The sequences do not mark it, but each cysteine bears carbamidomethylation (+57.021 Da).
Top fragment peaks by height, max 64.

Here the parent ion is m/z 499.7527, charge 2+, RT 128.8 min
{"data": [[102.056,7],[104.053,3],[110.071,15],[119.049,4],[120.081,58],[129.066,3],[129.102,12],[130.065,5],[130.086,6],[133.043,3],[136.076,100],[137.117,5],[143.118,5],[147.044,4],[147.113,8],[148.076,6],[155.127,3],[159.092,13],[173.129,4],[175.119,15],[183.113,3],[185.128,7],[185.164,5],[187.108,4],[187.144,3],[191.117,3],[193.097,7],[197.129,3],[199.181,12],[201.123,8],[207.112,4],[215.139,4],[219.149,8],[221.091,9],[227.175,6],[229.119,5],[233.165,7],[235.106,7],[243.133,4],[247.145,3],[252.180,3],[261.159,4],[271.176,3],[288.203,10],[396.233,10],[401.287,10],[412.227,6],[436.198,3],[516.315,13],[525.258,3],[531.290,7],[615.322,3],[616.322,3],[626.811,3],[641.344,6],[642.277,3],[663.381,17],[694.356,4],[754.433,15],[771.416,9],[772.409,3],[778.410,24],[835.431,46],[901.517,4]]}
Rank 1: YGN[Deamidated]FDILR
How sure: secure, 99%
Theoretical neutral mass: 997.4869 Da
Intensity explained: 56%
From protein: Neprilysin (MME, P08473)
Location: 104-111
Organism: Homo sapiens
Neutral mass: 997.491 Da
Marked peaks:
imm F 120.081
imm Y 136.076
y(1)+ 175.119
a(2)+ 193.097
int IL-CO 199.181
int DI-CO 201.123
b(2)+ 221.091
int IL 227.175
int DI 229.119
y(2)-NH3+ 271.176
y(2)+ 288.203
y(3)+ 401.287
y(4)+ 516.315
y(5)+ 663.381
y(6)+ 778.410
y(7)+ 835.431

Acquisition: organism=Homo sapiens. Recorded for this sample: material: prostate tissue, FFPE radical prostatectomy; extract: whole cell protein extract, FASP digest; method: super-SILAC spike-in, SAX fractionation, Q Exactive. Protease for the digest: trypsin. Fragmentation: HCD.